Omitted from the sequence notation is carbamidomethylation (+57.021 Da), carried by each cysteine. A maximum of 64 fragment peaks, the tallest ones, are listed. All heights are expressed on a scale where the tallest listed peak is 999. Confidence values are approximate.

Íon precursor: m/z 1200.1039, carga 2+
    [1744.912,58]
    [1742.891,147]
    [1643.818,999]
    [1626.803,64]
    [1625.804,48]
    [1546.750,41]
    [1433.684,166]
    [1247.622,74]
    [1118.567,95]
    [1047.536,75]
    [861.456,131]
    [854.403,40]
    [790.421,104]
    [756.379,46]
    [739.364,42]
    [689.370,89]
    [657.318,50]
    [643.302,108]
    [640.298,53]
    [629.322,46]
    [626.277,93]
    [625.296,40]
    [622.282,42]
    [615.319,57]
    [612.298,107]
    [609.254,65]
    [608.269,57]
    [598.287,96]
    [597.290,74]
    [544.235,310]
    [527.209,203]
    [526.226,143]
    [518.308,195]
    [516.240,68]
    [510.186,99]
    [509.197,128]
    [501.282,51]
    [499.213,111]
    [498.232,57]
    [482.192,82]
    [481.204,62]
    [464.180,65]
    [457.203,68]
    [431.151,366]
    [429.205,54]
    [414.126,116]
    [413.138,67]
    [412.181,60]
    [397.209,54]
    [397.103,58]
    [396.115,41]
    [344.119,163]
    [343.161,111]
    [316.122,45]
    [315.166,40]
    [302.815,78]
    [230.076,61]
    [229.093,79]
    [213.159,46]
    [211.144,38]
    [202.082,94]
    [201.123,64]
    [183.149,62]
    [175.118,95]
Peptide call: ISNNDIVPIGEEAWATGNPVFR, 0.99
Modified residues: none
Chemical formula: C107H163N29O34
Error: +0.6 ppm
Explained intensity: 74%
Bonds covered: 16 of 21
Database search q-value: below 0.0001
From protein: serine-type D-Ala-D-Ala carboxypeptidase (dacA, B4EV04)
Observed mass: 2398.193 Da
Residues the ladder does not order: I1-S2, G10-E11, G17-N18, P19-F21
What each peak is: 175.12 -> y1 | 183.15 -> int. PI-CO | 201.12 -> b2 | 202.08 -> int. SN | 211.14 -> int. PI | 213.16 -> int. IV | 229.09 -> int. NN | 230.08 -> int. ND | 315.17 -> b3 | 316.12 -> int. SNN | 343.16 -> int. NDI | 344.12 -> int. NND | 397.21 -> int. PIGE | 412.18 -> b4-NH3 | 429.21 -> b4 | 431.15 -> int. SNND | 457.20 -> int. NNDI | 501.28 -> y4-NH3 | 516.24 -> a5 | 518.31 -> y4 | 526.23 -> b5-H2O | 527.21 -> b5-NH3 | 544.24 -> b5 | 597.29 -> int. PIGEEA | 615.32 -> y5-NH3 | 629.32 -> a6 | 640.30 -> b6-NH3 | 657.32 -> b6 | 689.37 -> y6 | 739.36 -> b7-NH3 | 756.38 -> b7 | 790.42 -> y7 | 861.46 -> y8 | 1047.54 -> y9 | 1118.57 -> y10 | 1247.62 -> y11 | 1433.68 -> y13 | 1546.75 -> y14 | 1625.80 -> y15-H2O | 1626.80 -> y15-NH3 | 1643.82 -> y15 | 1742.89 -> y16

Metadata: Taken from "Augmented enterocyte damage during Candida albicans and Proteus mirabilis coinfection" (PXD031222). Organisms in this study: Candida albicans and Proteus mirabilis HI4320. The sample: strain: HI4320; medium: KBM cell culture medium; treatment: none (unconditioned medium); time: 5 h. For digestion, trypsin was used. The mass spectrometer used for acquisition was Q Exactive HF.